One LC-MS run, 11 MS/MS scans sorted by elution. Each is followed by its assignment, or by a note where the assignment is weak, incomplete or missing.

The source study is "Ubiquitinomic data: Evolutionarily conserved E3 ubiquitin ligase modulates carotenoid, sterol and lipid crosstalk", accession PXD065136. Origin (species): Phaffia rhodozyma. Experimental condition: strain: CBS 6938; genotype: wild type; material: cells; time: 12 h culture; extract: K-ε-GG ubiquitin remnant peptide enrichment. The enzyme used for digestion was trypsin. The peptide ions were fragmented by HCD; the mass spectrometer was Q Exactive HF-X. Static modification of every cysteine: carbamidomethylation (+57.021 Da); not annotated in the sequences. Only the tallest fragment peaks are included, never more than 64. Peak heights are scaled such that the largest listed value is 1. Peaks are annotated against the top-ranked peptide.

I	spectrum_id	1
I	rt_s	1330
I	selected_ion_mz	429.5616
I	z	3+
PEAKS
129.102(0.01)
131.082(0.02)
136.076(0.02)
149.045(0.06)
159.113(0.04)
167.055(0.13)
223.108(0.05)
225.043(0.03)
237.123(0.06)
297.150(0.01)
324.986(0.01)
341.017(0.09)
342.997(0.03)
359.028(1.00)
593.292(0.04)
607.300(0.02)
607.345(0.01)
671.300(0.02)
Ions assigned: {"y1-H2O": 129.102, "a2": 131.082}
Matches:
#1 SAGTTGSILSHQK 60%
#2 something else 40%

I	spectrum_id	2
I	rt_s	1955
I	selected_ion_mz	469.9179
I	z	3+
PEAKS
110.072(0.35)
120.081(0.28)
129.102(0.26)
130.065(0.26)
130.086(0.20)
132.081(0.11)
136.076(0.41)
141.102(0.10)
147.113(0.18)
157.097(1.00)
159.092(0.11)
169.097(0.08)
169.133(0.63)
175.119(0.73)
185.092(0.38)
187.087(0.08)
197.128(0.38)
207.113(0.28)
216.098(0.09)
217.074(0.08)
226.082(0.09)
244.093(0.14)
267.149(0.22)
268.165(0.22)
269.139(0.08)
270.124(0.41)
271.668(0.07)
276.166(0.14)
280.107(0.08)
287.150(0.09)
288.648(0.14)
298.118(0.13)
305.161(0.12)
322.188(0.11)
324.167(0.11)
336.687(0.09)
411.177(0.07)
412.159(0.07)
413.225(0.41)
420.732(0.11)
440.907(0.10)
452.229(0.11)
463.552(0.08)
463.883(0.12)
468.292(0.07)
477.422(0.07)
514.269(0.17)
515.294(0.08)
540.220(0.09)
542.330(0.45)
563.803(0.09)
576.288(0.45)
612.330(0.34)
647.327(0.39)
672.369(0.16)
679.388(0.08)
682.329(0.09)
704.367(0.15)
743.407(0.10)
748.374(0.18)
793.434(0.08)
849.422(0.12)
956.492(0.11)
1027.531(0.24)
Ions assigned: {"y1": 147.113, "y5": 542.330, "y5(2+)": 271.668, "y6": 679.388, "y7": 793.434, "y8": 956.492, "y9": 1027.531, "y9(2+)": 514.269, "y10(2+)": 563.803, "y11(2+)": 612.330, "y12(3+)": 440.907, "b2": 185.092, "y1-H2O": 129.102, "y1-NH3": 130.086, "a2": 157.097, "internal PVA": 268.165, "internal PVAYNH": 682.329, "imm H": 110.072, "imm Y": 136.076}
Matches:
#1 SPPVAYNHPGLQK 99%
Mods: none; Elemental formula: C64H98N18O18; Order taken from the database: P9-Q12
Likely also present: QWNETTAYHTR/3 at m/z 469.55, with y1 175.119, y2 276.166, y3 413.225, y4 576.288, y5 647.327, y6 748.374, y7 849.422

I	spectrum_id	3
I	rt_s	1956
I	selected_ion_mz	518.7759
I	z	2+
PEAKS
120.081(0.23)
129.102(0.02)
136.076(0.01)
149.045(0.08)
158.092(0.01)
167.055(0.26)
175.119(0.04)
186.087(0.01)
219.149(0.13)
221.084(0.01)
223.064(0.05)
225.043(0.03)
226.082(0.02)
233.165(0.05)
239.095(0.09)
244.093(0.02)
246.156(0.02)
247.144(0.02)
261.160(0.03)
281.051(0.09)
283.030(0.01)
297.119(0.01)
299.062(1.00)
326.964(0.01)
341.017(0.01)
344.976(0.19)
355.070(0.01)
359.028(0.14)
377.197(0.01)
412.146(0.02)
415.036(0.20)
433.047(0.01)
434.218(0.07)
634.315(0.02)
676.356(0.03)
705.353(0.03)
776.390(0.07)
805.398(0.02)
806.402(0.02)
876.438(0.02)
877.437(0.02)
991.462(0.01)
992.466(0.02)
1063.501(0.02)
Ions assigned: {"y1": 175.119, "y5": 634.315, "y6": 705.353, "y7": 776.390, "b2": 261.160, "y1-NH3": 158.092, "a2": 233.165, "imm F": 120.081}
Matches:
#1 LFAATTQER 99%
Mods: none; Elemental formula: C45H73N13O15; Order taken from the database: L1-F2, T5-E8

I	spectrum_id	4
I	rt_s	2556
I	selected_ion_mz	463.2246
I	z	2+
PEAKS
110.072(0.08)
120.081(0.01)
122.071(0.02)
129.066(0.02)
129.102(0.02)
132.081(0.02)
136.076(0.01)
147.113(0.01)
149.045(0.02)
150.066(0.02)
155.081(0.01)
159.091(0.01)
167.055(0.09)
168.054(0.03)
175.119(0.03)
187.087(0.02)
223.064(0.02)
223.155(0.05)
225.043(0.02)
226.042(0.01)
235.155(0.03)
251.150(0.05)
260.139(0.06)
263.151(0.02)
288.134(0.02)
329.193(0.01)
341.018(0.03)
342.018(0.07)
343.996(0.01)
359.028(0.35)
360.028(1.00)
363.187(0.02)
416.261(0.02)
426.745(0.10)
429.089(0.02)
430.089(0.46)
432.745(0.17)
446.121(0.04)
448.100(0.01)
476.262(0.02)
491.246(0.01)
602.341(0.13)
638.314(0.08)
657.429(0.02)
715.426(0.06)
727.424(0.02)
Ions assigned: {"y1": 147.113, "y3": 363.187, "y4": 491.246, "y5": 638.314, "b2": 288.134, "y1-H2O": 129.102, "a2": 260.139, "imm F": 120.081, "imm W": 159.091}
Matches:
#1 TWFQSEK 90%
Mods: none; Elemental formula: C43H60N10O13; Order taken from the database: T1-W2, S5-E6

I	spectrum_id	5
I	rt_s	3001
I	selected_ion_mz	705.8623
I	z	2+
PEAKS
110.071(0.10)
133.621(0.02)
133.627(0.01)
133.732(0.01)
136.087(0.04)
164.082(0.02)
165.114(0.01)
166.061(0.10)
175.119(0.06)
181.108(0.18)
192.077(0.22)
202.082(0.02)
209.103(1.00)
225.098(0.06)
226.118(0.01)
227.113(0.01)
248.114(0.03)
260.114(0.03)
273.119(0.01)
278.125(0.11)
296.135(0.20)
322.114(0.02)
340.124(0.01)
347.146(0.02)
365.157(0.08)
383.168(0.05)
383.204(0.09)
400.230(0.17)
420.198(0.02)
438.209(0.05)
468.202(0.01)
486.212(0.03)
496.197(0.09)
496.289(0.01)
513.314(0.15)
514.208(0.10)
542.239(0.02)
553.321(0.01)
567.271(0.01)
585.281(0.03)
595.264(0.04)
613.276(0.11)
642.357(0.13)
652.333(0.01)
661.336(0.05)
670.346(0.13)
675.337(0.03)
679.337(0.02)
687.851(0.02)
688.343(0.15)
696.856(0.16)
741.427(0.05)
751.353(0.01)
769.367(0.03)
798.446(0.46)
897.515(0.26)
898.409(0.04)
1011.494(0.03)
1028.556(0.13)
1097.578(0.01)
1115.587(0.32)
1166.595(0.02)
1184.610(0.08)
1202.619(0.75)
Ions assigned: {"y1": 175.119, "y3": 400.230, "y4": 513.314, "y5": 642.357, "y6": 741.427, "y7": 798.446, "y8": 897.515, "y9": 1028.556, "y10": 1115.587, "y11": 1202.619, "y12(2+)": 670.346, "b2": 209.103, "b3": 296.135, "b4": 383.168, "b5": 514.208, "b6": 613.276, "b8": 769.367, "b9": 898.409, "b10": 1011.494, "y3-NH3": 383.204, "y4-NH3": 496.289, "y10-H2O": 1097.578, "y11-H2O": 1184.610, "y12-H2O(2+)": 661.336, "b3-H2O": 278.125, "b4-H2O": 365.157, "b5-H2O": 496.197, "b6-H2O": 595.264, "b8-H2O": 751.353, "a2": 181.108, "a5": 486.212, "a6": 585.281, "precursor-H2O(2+)": 696.856, "internal HS": 225.098, "internal PQ": 226.118, "imm H": 110.071}
Matches:
#1 AHSSMVGVELPQR 99%
Mods: none; Elemental formula: C59H99N19O19S; Order taken from the database: P11-Q12

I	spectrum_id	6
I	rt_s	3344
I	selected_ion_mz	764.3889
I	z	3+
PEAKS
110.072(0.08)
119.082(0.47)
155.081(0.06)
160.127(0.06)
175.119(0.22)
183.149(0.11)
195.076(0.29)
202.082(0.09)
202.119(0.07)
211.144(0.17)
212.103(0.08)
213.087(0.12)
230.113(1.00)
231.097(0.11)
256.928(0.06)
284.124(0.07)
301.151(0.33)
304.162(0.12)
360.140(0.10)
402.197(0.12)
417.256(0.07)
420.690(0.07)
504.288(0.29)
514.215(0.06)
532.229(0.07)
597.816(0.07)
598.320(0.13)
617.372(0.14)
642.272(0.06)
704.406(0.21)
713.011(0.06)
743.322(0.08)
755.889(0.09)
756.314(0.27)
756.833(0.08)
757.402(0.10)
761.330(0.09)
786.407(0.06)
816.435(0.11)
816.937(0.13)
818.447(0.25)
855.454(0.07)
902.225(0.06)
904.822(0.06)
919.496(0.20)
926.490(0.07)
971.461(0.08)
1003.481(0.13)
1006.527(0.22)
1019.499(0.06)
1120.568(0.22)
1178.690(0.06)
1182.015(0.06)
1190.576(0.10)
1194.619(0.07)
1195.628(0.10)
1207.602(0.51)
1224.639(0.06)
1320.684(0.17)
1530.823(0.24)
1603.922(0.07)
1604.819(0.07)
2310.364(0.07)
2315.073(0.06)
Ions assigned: {"y1": 175.119, "y2": 417.256, "y3": 504.288, "y4": 617.372, "y5": 704.406, "y6": 818.447, "y7": 919.496, "y8": 1006.527, "y9": 1120.568, "y10": 1207.602, "y11": 1320.684, "y13": 1530.823, "y14(2+)": 816.435, "b2": 230.113, "b3": 301.151, "b4": 402.197, "b7": 761.330, "b9": 971.461, "y10-NH3": 1190.576, "y13-NH3(2+)": 757.402, "b2-H2O": 212.103, "b2-NH3": 213.087, "b3-NH3": 284.124, "b5-NH3": 514.215, "b6-H2O": 642.272, "b7-H2O": 743.322, "a2": 202.119, "internal PL-CO": 183.149, "internal SN": 202.082, "internal PL": 211.144, "internal TE": 231.097, "internal TEE": 360.140, "y14(2+) iso1": 816.937}
Matches:
#1 TQATEETPLLSNSTNSLSK(gg)R 99%
Mods: a diglycine remnant of ubiquitin on K19; Elemental formula: C93H159N29O38; Order taken from the database: T1-Q2, P8-L9

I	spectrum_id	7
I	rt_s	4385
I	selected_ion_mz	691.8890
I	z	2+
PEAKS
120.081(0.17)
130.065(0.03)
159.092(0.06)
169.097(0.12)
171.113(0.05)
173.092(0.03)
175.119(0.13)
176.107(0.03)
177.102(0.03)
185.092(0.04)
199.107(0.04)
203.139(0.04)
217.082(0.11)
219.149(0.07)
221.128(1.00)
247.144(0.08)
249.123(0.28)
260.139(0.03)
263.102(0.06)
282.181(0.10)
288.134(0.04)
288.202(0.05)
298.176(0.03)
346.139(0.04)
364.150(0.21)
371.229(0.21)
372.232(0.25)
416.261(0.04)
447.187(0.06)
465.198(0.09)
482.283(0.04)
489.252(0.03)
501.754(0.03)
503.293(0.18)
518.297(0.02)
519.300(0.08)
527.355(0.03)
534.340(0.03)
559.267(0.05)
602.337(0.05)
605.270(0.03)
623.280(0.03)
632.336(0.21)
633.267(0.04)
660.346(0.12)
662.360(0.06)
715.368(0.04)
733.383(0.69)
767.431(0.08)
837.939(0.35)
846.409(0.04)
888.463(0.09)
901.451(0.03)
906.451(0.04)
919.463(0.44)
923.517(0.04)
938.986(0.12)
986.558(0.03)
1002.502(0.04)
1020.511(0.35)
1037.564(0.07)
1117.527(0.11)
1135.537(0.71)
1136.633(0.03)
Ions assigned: {"y1": 175.119, "y4": 482.283, "y6": 767.431, "y8": 923.517, "y9": 1037.564, "y10": 1136.633, "b2": 247.144, "a2": 219.149, "imm F": 120.081, "imm W": 159.092}
Matches:
#1 VFVNGVWVGIHR 90%
Mods: none; Elemental formula: C66H99N19O14; Order taken from the database: V1-F2, G5-V6, W7-V8, G9-H11
Likely also present: TFDTWTESQLR/2 at m/z 692.33, with b2 249.123, y2 288.202, b3 364.150, y3 416.261, b4 465.198, y4 503.293, y5 632.336, y6 733.383, y7 919.463, y8 1020.511, y9 1135.537

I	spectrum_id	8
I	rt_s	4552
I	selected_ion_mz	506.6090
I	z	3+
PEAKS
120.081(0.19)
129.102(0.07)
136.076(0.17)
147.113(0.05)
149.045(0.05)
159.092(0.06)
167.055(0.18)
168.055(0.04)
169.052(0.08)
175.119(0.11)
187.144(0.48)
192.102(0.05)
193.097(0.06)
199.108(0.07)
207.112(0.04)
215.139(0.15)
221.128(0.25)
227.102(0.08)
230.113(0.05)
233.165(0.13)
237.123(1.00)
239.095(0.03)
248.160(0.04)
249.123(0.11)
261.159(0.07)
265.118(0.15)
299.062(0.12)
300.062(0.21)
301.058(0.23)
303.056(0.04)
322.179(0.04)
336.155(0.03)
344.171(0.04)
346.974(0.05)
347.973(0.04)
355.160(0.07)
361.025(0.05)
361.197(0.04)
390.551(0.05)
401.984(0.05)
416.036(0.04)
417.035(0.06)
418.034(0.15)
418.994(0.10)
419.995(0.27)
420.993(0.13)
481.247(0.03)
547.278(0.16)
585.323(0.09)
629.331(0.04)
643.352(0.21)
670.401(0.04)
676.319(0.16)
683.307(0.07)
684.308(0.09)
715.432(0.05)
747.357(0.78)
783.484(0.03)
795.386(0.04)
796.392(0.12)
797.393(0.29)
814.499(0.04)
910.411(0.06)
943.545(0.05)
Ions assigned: {"y1": 175.119, "y4": 643.352, "y4(2+)": 322.179, "y9(2+)": 629.331, "b2": 261.159, "a2": 233.165, "imm F": 120.081}
Matches:
#1 LFFPEQLPEK(gg)R 90%
Mods: a diglycine remnant of ubiquitin on K10; Elemental formula: C71H108N18O19; Order taken from the database: L1-F2, F3-L7, P8-K10
Likely also present: TYAEWWR/2 at m/z 506.24, with b2 265.118, b3 336.155, y2 361.197, y3 547.278, y4 676.319, y5 747.357

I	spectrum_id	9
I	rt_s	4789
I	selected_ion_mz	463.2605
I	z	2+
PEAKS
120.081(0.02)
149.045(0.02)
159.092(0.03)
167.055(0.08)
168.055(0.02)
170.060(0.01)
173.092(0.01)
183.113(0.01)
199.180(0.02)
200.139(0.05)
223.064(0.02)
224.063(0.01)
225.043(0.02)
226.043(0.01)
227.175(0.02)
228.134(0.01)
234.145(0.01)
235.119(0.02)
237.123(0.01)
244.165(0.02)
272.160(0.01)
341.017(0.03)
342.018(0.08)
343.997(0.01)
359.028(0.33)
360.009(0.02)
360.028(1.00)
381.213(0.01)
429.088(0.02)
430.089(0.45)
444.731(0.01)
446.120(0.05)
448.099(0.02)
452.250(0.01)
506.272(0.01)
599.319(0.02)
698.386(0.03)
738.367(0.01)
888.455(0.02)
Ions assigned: {"y2": 234.145, "y3": 381.213, "y4": 452.250, "y5": 599.319, "y6": 698.386, "b2": 228.134, "a2": 200.139, "imm F": 120.081}
Matches:
#1 NLVFAFSK 90%
Mods: none; Elemental formula: C45H68N10O11; Order taken from the database: N1-L2, S7-K8

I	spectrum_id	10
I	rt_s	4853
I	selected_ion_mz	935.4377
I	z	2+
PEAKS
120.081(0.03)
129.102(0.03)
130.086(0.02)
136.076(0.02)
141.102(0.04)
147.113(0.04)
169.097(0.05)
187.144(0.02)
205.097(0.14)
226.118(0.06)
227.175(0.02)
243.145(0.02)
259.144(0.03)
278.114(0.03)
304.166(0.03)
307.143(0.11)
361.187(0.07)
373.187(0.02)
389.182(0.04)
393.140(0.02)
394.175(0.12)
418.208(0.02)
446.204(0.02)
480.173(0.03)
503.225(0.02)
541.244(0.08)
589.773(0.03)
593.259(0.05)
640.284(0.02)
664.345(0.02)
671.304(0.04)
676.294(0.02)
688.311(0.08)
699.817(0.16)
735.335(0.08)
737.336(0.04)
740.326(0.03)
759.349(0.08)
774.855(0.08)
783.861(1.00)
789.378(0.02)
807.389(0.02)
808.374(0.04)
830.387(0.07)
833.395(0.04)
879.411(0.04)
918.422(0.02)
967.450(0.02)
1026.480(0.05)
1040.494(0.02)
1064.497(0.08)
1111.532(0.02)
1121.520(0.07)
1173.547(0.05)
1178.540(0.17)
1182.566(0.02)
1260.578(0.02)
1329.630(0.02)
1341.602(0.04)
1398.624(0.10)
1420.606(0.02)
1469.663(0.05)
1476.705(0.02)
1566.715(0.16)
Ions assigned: {"y1": 147.113, "y2": 307.143, "y3": 394.175, "y4": 541.244, "y5": 688.311, "y6": 759.349, "y7": 830.387, "y8": 967.450, "y9": 1064.497, "y10": 1121.520, "y11": 1178.540, "y11(2+)": 589.773, "y12": 1341.602, "y12(2+)": 671.304, "y13": 1398.624, "y13(2+)": 699.817, "y14": 1469.663, "y14(2+)": 735.335, "y15": 1566.715, "y15(2+)": 783.861, "y16(2+)": 833.395, "b2": 205.097, "b3": 304.166, "b11": 1040.494, "b12": 1111.532, "b13": 1182.566, "b14": 1329.630, "b15": 1476.705, "y1-H2O": 129.102, "y1-NH3": 130.086, "y15-H2O(2+)": 774.855, "internal PA-CO": 141.102, "internal PA": 169.097, "internal PAG": 226.118, "internal GYG": 278.114, "internal PAGY": 389.182, "internal PAGYG": 446.204, "internal PAGYGG": 503.225, "imm F": 120.081, "imm Y": 136.076}
Matches:
#1 FGVPAGYGGPHAAFFSCK 99%
Mods: only the fixed ones; Elemental formula: C88H120N22O22S; Order taken from the database: F1-G2

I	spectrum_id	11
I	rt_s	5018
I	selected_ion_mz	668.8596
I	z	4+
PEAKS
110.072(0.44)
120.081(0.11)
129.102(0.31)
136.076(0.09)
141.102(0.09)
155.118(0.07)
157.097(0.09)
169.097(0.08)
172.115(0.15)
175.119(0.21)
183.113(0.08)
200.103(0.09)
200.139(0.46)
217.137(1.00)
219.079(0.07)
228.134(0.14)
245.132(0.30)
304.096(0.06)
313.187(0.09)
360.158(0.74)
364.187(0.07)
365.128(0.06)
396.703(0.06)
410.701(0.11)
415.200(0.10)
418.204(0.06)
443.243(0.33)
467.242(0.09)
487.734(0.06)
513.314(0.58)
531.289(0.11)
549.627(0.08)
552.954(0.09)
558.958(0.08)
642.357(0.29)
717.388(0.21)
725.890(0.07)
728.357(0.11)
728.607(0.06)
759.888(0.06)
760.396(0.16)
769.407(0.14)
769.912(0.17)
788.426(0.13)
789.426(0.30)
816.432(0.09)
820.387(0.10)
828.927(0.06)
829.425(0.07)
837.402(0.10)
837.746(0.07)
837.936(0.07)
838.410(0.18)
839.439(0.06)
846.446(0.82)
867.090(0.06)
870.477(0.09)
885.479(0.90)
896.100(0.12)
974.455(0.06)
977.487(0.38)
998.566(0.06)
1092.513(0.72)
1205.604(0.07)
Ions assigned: {"y1": 175.119, "y3": 418.204, "y4": 531.289, "y6": 717.388, "y7": 788.426, "y8": 885.479, "y8(2+)": 443.243, "y9": 998.566, "y15(2+)": 870.477, "y22(3+)": 839.439, "b2": 157.097, "b8": 820.387, "b8(2+)": 410.701, "b9(2+)": 467.242, "b13(2+)": 725.890, "b14(2+)": 769.407, "b15(2+)": 837.936, "b15(3+)": 558.958, "b14-H2O(2+)": 760.396, "b15-H2O(2+)": 828.927, "b15-NH3(2+)": 829.425, "a2": 129.102, "imm H": 110.072, "imm Y": 136.076, "b14(2+) iso1": 769.912}
Matches:
#1 GVGPEKDHIYLQLSHLPASVLNER 99%
Mods: none; Elemental formula: C119H190N34O36; Order taken from the database: G1-V2, G3-H8, Y10-L13, S19-V20, N22-E23